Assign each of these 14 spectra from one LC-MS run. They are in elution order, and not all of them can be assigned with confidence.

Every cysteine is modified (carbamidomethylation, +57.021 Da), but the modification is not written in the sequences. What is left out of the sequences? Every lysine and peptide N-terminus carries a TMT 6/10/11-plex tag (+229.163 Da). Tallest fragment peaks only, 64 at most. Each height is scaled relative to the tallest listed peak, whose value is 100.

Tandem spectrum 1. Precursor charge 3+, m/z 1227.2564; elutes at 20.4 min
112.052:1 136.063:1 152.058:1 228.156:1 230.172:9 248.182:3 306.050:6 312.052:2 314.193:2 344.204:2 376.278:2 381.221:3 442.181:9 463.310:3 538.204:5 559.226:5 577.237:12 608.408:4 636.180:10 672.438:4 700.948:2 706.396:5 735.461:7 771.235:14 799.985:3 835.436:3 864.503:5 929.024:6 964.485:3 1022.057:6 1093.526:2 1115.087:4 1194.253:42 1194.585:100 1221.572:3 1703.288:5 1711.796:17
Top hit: AKKAEQGS(+79.97)EEEGEGEEEEEEGGESK via the M+2 peak (99%)
Calculated monoisotopic mass: 3676.7288 Da
Assignments:
230.172	intact tag
376.278	y1
463.310	y2
608.408	b5++
672.438	b6++
700.948	b7++
706.396	y5
735.461	b8-H3PO4++
799.985	b9-H3PO4++
835.436	y6
864.503	b10-H3PO4++
929.024	b11-H3PO4++
964.485	y7
1022.057	b13-H3PO4++
1093.526	y8
1115.087	b15-H3PO4++

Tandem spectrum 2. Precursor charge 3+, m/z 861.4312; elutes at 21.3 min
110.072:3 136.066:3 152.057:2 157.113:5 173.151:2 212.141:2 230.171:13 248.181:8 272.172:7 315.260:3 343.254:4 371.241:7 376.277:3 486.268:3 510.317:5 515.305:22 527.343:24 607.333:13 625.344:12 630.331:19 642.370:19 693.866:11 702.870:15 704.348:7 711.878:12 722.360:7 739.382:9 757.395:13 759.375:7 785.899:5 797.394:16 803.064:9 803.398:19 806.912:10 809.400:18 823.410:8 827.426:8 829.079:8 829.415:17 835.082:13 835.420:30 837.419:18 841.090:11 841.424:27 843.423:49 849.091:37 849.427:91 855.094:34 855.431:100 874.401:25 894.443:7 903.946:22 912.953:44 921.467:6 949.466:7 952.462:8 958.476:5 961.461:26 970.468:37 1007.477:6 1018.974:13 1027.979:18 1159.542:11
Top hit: LGDDEDREPSLRPDDDRVPR via the M+1 peak (99%)
Calculated monoisotopic mass: 2580.2731 Da
Assignments:
230.171	intact tag
272.172	y2
315.260	a1
343.254	b1
371.241	y3
510.317	y4-NH3
515.305	b3
527.343	y4
625.344	y5-NH3
630.331	b4
642.370	y5
702.870	y12-H2O++
711.878	y12++
739.382	y6-H2O
757.395	y6
759.375	b5
806.912	b12++
855.094	p-H2O+++
855.431	b13++
874.401	b6
903.946	b14-H2O++
912.953	b14++
961.461	b15-H2O++
970.468	b15++
1018.974	b16-H2O++
1027.979	b16++
1159.542	b8

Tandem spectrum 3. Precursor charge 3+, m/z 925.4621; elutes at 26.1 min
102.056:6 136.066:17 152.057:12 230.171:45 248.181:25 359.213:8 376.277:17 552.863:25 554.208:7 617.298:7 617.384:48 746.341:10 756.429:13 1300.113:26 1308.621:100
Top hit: EEEEEEEEYDEGSNLKK via the M+1 peak (90%)
Calculated monoisotopic mass: 2772.3434 Da
Assignments:
102.056	immonium E
230.171	intact tag
359.213	b1
376.277	y1
552.863	y6++
617.298	b3
617.384	y7++
746.341	b4
756.429	y9++

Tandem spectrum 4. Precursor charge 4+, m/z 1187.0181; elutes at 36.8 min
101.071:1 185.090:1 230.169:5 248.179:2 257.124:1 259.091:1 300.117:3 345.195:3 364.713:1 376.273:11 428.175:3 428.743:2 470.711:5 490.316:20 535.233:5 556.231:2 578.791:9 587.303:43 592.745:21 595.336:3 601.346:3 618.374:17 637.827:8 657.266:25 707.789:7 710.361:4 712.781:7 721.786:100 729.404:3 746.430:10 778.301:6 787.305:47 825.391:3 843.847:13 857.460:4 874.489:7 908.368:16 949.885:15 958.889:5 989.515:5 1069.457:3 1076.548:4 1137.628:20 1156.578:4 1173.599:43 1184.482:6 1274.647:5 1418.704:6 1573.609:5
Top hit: DLHDDDEDEEMLETADGESM(+15.99)NTEESNQGSTPSDQQQNK via the M+2 peak (75%); alternatively DLHDDDEDEEMLETADGESM(+15.99)N(+0.98)TEESNQGSTPSDQQQNK via the M+1 peak (10%); alternatively DLHDDDEDEEMLETADGESM(+15.99)NTEESN(+0.98)QGSTPSDQQQNK via the M+1 peak (10%)
Assignments under the best match:
101.071	immonium Q
185.090	internal PS
230.169	intact tag
257.124	internal QQ
259.091	internal EE
300.117	internal PSD
345.195	b1
376.273	y1
428.175	internal PSDQ
470.711	b6++
490.316	y2
535.233	b7++
556.231	internal PSDQQ
578.791	y8-NH3++
587.303	y8++
592.745	b8++
595.336	b3
601.346	y3-NH3
618.374	y3
637.827	y9++
657.266	b9++
710.361	b4
712.781	b10-H2O++
721.786	b10++
729.404	y4-NH3
746.430	y4
778.301	b11-H2O++
787.305	b11++
825.391	b5
843.847	b12++
857.460	y5-NH3
874.489	y5
908.368	b13++
949.885	b14-H2O++
958.889	b14++
989.515	y6
1069.457	b7
1076.548	y7
1156.578	y8-NH3
1173.599	y8
1184.482	b8
1274.647	y9
1418.704	y11
1573.609	b11

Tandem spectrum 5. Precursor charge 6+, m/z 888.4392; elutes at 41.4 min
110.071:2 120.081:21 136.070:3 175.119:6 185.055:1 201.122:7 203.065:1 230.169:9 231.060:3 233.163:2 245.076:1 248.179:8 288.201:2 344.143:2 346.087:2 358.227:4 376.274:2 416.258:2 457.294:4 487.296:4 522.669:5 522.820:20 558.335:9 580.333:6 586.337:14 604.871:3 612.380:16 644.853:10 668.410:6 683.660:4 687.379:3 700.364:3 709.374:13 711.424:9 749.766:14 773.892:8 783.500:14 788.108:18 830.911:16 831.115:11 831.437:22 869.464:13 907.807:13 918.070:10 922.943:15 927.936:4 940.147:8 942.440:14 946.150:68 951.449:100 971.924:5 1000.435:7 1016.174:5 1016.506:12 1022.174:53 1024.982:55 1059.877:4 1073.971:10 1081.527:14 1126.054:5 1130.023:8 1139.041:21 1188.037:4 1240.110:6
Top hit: QVEPPAKKPATPAEDDEDDDIDLFGS(+79.97)DNEEEDKEAAQLR via the M+2 peak (99%)
Calculated monoisotopic mass: 5322.5752 Da
Assignments:
120.081	immonium F
175.119	y1
203.065	internal DD-CO
230.169	intact tag
231.060	internal DD
245.076	internal ED
288.201	y2
344.143	internal DDI
346.087	internal DDD
358.227	b1
416.258	y3
457.294	b2
487.296	y4
522.669	b8+++
522.820	y7++
558.335	y5
580.333	y8++
586.337	b3
604.871	b7++
612.380	b11+++
644.853	y9++
668.410	b13+++
687.379	y6
700.364	y10-H2O++
709.374	y10++
711.424	b14+++
749.766	b15+++
773.892	y11++
783.500	b8++
788.108	b16+++
830.911	y12++
831.115	b17+++
869.464	b18+++
907.807	b19+++
918.070	b11++
922.943	y14-H3PO4++
946.150	b20+++
951.449	y15-H3PO4++
971.924	y14++
1000.435	y15++
1022.174	b22+++
1024.982	y16-H3PO4++
1059.877	b23+++
1073.971	y16++
1081.527	y17-H3PO4++
1139.041	y18-H3PO4++
1188.037	y18++

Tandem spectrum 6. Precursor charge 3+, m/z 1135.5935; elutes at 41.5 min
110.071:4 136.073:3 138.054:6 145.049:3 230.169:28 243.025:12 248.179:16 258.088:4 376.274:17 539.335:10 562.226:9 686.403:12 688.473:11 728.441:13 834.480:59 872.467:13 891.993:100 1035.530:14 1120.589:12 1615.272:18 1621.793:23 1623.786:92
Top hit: TKPIWTRNPDDITNEEYGEFYK via the M+1 peak (80%); alternatively TKPIWTRNPDDITN(+0.98)EEYGEFYK (10%)
Assignments under the best match:
136.073	immonium Y
230.169	intact tag
376.274	y1
539.335	y2
686.403	y3
688.473	b2
728.441	b8++
834.480	b10++
872.467	y5
891.993	b11++
1035.530	y6
1621.793	y11

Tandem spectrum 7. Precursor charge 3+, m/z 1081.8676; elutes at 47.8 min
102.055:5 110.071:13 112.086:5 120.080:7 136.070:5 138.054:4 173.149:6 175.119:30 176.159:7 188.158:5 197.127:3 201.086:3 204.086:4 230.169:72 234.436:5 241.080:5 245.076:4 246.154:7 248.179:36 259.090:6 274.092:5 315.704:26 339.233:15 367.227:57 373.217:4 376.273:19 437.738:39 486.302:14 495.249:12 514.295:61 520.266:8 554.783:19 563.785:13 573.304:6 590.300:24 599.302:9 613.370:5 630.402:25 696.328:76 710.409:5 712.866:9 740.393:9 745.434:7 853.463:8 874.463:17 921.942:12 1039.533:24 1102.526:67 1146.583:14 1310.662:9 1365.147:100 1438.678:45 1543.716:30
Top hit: HFPELADSAINAQLDLCEDEDVSIRR via the M+1 peak (99%)
Calculated monoisotopic mass: 3241.5876 Da
Assignments:
102.055	immonium E
110.071	immonium H
112.086	immonium R-NH3
120.080	immonium F
175.119	y1
230.169	intact tag
245.076	internal ED
315.704	y5++
339.233	a1
367.227	b1
373.217	y6++
437.738	y7++
486.302	a2
495.249	y8++
514.295	b2
520.266	b7++
554.783	b8-H2O++
563.785	b8++
590.300	b9-H2O++
599.302	b9++
613.370	y5-NH3
630.402	y5
696.328	y11++
712.866	b11++
740.393	b4
745.434	y6
853.463	b5
874.463	y7
1039.533	b7
1102.526	y19++
1365.147	y24++
1438.678	y25++

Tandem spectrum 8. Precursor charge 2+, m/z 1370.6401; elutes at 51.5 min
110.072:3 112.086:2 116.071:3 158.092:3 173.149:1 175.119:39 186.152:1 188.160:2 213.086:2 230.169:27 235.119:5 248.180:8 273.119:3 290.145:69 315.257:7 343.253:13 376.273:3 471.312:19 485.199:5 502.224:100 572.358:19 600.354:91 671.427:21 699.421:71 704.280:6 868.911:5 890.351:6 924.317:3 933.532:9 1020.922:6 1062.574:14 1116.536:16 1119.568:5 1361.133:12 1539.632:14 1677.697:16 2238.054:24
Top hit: LQEVPHEGPMCDLLWSDPDDR via the M+2 peak (99%)
Calculated monoisotopic mass: 2737.2679 Da
Assignments:
110.072	immonium H
112.086	immonium R-NH3
158.092	y1-NH3
175.119	y1
213.086	internal DP
230.169	intact tag
235.119	internal PH
273.119	y2-NH3
290.145	y2
315.257	a1
343.253	b1
471.312	b2
485.199	y4-NH3
502.224	y4
572.358	a3
600.354	b3
671.427	a4
699.421	b4
704.280	y6
933.532	b6
1062.574	b7
1116.536	y9
1361.133	p-NH3++

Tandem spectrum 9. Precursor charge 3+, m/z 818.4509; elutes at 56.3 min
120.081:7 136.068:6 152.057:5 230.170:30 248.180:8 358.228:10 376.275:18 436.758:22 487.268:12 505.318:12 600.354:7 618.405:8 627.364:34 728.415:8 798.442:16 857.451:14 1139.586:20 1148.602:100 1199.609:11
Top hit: QELQELNDRFANFIEK via the M+1 peak (98%)
Calculated monoisotopic mass: 2451.3164 Da
Assignments:
120.081	immonium F
230.170	intact tag
358.228	b1
376.275	y1
487.268	b2
505.318	y2
600.354	b3
618.405	y3
627.364	y8++
728.415	b4
798.442	y11++
857.451	b5
1199.609	b8

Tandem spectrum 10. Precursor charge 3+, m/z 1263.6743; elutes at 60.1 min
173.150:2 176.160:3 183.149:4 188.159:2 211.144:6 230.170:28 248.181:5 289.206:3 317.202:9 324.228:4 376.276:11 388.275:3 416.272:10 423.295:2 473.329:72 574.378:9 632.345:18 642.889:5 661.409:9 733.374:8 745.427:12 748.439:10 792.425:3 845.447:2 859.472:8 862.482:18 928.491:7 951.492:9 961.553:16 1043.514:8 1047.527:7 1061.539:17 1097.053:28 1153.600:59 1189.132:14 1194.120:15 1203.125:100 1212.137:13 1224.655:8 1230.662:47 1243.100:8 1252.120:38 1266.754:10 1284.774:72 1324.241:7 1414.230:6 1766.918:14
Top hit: SVSEINS(+79.97)DDELSGKGYALVPIIVNSSTPK via the M+2 peak (75%); alternatively SVSEINSDDELS(+79.97)GKGYALVPIIVNSSTPK via the M+2 peak (25%)
Assignments under the best match:
183.149	internal PI-CO
211.144	internal PI
230.170	intact tag
289.206	a1
317.202	b1
324.228	internal PII
376.276	y1
388.275	a2
416.272	b2
423.295	internal LVPI
473.329	y2
574.378	y3
632.345	b4
642.889	y10++
661.409	y4
745.427	b5
748.439	y5
859.472	b6
862.482	y6
928.491	b7-H3PO4
951.492	b14-H3PO4++
961.553	y7
1043.514	b8-H3PO4
1061.539	b16-H3PO4++
1097.053	b17-H3PO4++
1153.600	b18-H3PO4++
1203.125	b19-H3PO4++
1252.120	b19++
1266.754	y10-H2O
1284.774	y10

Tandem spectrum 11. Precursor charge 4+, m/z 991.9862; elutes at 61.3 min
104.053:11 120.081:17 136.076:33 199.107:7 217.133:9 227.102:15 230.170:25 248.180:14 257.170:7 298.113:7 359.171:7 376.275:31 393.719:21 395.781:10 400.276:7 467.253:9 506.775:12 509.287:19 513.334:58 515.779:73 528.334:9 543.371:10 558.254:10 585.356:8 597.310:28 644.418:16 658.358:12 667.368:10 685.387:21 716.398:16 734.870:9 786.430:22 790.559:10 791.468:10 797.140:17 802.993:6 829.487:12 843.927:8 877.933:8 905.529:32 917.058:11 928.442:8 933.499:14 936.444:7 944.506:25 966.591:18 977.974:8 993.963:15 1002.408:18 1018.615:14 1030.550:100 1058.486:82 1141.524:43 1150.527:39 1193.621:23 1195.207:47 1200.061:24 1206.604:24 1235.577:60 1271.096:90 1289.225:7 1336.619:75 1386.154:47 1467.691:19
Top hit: AVQGMLDFDYVCSRDEPSVAAMVYPFTGDHK via the M+1 peak (99%)
Calculated monoisotopic mass: 3962.9047 Da
Assignments:
104.053	immonium M
120.081	immonium F
136.076	immonium Y
199.107	internal EP-CO
227.102	internal EP
230.170	intact tag
257.170	y2++
376.275	y1
393.719	y5++
400.276	b2
467.253	y6++
506.775	y7-H2O++
513.334	y2
515.779	y7++
528.334	b3
585.356	b4
597.310	y8++
667.368	y4-H2O
685.387	y4
716.398	b5
786.430	y5
829.487	b6
933.499	y6
936.444	b14++
944.506	b7
993.963	b15++
1030.550	y7
1058.486	b16++
1141.524	b18-H2O++
1150.527	b18++
1193.621	y8
1200.061	b19++
1206.604	b9
1235.577	b20++
1271.096	b21++
1336.619	b22++
1386.154	b23++
1467.691	b24++

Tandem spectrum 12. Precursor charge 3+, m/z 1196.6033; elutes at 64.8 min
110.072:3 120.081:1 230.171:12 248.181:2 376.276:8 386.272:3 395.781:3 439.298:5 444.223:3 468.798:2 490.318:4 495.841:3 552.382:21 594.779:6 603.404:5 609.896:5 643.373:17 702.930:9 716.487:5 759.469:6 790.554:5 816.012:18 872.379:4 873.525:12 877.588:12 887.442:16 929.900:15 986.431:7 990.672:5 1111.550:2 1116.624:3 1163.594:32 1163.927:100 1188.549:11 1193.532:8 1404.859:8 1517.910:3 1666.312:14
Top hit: RAADEDWDS(+79.97)ELEDDLLGEDLLSGKK via the M+1 peak (99%)
Calculated monoisotopic mass: 3585.7696 Da
Assignments:
230.171	intact tag
376.276	y1
386.272	b1
395.781	y3++
439.298	y4++
444.223	b6++
495.841	y5++
552.382	y6++
594.779	b8++
609.896	y7++
643.373	b4
702.930	y9++
759.469	y10++
790.554	y3
816.012	y11++
872.379	b13-H3PO4++
873.525	y12++
877.588	y4
887.442	b6
929.900	b14-H3PO4++
990.672	y5
1116.624	y16++
1188.549	b8
1193.532	b19-H3PO4++
1404.859	y9

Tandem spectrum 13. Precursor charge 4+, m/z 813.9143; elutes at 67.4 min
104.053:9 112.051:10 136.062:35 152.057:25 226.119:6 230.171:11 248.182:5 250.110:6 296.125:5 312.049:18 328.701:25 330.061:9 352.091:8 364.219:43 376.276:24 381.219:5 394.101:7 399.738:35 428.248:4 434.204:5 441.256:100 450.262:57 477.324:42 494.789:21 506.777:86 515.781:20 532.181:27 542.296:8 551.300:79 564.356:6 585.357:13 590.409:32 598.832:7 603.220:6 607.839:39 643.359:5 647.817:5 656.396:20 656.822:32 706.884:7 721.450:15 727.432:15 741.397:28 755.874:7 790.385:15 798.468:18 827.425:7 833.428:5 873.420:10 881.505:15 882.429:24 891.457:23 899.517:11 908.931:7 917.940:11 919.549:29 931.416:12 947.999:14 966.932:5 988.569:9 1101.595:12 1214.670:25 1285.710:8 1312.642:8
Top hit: GGNIGDGGGAADRVINQILTEM(+15.99)DGMSTK via the M+1 peak (50%); alternatively GGNIGDGGGAADRVINQILTEMDGM(+15.99)STK via the M+1 peak (30%)
Assignments under the best match:
104.053	immonium M
230.171	intact tag
376.276	y1
477.324	y2
564.356	y3
827.425	b16++
891.457	b17++
947.999	b18++
1312.642	y23++

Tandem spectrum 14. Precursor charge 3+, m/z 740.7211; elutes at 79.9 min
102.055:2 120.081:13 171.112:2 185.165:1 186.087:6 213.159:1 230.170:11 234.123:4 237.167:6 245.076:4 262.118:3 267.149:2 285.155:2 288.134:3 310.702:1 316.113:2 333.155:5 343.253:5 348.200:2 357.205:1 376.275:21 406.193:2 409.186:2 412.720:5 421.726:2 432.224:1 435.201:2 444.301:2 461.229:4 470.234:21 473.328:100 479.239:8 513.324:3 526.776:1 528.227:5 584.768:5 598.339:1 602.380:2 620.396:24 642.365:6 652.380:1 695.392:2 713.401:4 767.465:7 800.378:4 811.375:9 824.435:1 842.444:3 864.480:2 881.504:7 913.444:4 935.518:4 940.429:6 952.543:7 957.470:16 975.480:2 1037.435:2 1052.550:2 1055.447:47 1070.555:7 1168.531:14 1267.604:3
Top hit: ITS(+79.97)EAEDLVANFFPK via the M+1 peak (98%)
Calculated monoisotopic mass: 2218.1328 Da
Assignments:
102.055	immonium E
120.081	immonium F
171.112	internal VA
185.165	internal LV-CO
186.087	internal AN
213.159	internal LV
230.170	intact tag
234.123	internal NF-CO
237.167	y2++
245.076	internal ED
262.118	internal NF
285.155	internal VAN
310.702	y3++
316.113	internal AED
333.155	internal ANF
343.253	b1
376.275	y1
409.186	internal NFF
432.224	internal VANF
444.301	b2
473.328	y2
513.324	b3-H3PO4
620.396	y3
642.365	b4-H3PO4
713.401	b5-H3PO4
767.465	y4
811.375	b5
842.444	b6-H3PO4
864.480	y5-NH3
881.504	y5
935.518	y6-NH3
940.429	b6
952.543	y6
957.470	b7-H3PO4
1037.435	b7-H2O
1055.447	b7
1070.555	b8-H3PO4
1168.531	b8
1267.604	b9

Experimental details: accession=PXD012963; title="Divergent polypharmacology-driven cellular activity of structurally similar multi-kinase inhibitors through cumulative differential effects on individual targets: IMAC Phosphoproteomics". Sample from Homo sapiens. The sample: strain: NCI-H1155; material: cells; health: lung cancer cell line; dose: 1 µM; time: 3 h; extract: IMAC phosphopeptide enrichment; tmt channels: DMSO vehicle, foretinib, cabozantinib (duplicates each). The protease here was trypsin. Instrument: Q Exactive.